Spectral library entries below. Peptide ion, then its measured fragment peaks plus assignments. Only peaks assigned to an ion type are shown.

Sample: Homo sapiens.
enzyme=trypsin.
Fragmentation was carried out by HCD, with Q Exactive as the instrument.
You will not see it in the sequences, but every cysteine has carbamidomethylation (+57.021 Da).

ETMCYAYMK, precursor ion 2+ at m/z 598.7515
84.045 / 27 Imm-E-18
84.082 / 57 Imm-K-17
102.056 / 28 a1
104.054 / 94 Imm-M
129.104 / 86 y1-18
130.088 / 32 y1-17
133.045 / 45 Imm-C(cam)
136.077 / 100 Imm-Y
147.115 / 80 y1
203.103 / 17 a2
213.091 / 30 b2-18
231.103 / 17 b2
278.157 / 37 y2
441.224 / 30 y3
512.259 / 31 y4
675.327 / 43 y5
835.360 / 47 y6
966.405 / 16 y7
Assignment confidence: secure